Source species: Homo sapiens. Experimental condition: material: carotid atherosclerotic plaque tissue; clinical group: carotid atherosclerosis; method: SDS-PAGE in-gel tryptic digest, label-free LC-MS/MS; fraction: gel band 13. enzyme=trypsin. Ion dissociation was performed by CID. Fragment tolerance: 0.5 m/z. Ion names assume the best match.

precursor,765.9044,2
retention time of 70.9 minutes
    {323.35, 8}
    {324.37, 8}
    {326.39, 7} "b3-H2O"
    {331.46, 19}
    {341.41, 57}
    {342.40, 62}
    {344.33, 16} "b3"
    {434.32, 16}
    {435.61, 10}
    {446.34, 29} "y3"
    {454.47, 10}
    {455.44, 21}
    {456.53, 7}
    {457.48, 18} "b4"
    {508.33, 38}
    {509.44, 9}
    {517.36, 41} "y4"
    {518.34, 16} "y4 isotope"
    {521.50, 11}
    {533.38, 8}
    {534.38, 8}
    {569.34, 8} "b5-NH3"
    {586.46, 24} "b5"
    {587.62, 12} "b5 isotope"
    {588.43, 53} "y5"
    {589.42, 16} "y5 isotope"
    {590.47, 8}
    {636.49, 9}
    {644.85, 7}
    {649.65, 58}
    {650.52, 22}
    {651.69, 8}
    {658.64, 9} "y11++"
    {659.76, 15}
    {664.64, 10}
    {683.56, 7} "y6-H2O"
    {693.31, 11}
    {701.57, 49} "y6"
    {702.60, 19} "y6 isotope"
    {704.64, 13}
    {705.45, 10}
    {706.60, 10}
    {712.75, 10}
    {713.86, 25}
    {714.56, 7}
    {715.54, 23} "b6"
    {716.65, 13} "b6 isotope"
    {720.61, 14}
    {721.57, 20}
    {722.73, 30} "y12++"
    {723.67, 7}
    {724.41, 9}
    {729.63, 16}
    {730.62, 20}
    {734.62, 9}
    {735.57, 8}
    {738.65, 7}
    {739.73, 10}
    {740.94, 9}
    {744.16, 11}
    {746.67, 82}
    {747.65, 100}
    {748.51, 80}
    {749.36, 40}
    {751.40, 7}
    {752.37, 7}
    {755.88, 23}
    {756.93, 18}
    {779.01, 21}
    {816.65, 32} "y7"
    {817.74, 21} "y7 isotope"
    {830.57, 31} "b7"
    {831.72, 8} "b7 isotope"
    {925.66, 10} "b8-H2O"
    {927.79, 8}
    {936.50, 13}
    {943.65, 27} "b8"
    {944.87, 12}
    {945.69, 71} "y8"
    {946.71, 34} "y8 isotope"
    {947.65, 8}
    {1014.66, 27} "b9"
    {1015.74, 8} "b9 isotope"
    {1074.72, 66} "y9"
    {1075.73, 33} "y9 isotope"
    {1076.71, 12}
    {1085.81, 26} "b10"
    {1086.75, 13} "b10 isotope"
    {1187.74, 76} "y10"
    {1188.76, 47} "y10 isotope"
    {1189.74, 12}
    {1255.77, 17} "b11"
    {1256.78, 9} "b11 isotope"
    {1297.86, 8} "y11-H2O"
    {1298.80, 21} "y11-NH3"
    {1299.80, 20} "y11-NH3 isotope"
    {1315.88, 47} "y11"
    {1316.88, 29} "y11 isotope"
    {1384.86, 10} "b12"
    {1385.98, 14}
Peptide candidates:
- SKQLEEDIAAK[Acetyl]EK	0.90
Chemical formula: C65H111N17O25; Taxon: Homo sapiens; Observed mass: 1529.794 Da